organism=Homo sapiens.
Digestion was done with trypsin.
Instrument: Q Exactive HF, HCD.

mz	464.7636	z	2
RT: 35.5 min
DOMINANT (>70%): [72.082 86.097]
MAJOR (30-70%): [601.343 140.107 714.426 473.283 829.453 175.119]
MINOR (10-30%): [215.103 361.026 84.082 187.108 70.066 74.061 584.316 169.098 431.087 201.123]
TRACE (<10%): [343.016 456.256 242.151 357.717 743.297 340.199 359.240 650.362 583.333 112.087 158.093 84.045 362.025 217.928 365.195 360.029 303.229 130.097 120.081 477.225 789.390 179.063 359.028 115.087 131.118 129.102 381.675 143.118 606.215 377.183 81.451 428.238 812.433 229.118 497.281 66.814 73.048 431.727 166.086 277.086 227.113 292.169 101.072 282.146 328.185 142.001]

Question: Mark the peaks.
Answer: 72.082 imm(V), 84.045 imm(Q-NH3), 86.097 imm(L/I), 101.072 imm(Q), 112.087 imm(R-NH3), 158.093 y1-NH3+, 175.119 y1+, 187.108 a2+, 201.123 internal DI-CO, 215.103 b2+, 229.118 internal DI, 242.151 internal IQ, 328.185 b3+, 357.717 y5++, 359.240 y2+, 456.256 precursor-NH3++, 473.283 y3+, 583.333 y4-H2O+, 584.316 y4-NH3+, 601.343 y4+, 714.426 y5+, 812.433 y6-NH3+, 829.453 y6+

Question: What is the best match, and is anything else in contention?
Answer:
- VDIQNK[Propionyl]R: highly likely, 90%

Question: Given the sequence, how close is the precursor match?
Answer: Since the calculated m/z is 464.7642, the error works out to -1.2 ppm.